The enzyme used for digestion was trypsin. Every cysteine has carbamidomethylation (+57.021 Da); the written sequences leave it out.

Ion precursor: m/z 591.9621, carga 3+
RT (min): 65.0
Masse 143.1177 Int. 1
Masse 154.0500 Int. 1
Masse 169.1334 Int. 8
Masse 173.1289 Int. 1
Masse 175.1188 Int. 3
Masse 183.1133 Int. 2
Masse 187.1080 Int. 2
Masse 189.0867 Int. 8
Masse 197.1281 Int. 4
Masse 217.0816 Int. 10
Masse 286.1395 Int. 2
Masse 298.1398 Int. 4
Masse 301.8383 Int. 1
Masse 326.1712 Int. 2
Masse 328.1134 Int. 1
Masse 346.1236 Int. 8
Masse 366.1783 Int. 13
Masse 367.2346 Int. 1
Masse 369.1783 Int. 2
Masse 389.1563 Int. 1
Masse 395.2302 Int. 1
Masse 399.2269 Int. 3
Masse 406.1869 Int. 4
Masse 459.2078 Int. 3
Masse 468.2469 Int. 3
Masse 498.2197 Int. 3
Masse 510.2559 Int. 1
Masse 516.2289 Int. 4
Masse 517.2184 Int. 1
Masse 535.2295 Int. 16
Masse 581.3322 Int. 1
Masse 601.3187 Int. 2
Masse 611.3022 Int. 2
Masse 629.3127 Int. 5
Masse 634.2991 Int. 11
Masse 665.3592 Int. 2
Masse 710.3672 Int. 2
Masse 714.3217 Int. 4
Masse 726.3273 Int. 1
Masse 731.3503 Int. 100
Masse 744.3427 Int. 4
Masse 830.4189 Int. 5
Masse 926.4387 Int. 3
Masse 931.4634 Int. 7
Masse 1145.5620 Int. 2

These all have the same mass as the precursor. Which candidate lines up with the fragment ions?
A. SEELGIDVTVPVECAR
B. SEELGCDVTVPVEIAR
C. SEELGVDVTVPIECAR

A
Matching b and y ions: 15 for A, 5 for B and 7 for C.

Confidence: very strong, 99%
Peak labels: VP-CO internal 169.1334; y1 175.1188; a2 189.0867; VP internal 197.1281; b2 217.0816; GID internal 286.1395; PVE internal 326.1712; b3-H2O 328.1134; b3 346.1236; y6²⁺ 366.1783; y3-NH3 389.1563; LGID internal 399.2269; y3 406.1869; b4 459.2078; b5-H2O 498.2197; b5 516.2289; y4-H2O 517.2184; y4 535.2295; a6 601.3187; b6-H2O 611.3022; b6 629.3127; y5 634.2991; y6-NH3 714.3217; b7-H2O 726.3273; y6 731.3503; b7 744.3427; y7 830.4189; b9-H2O 926.4387; y8 931.4634; y10 1145.5620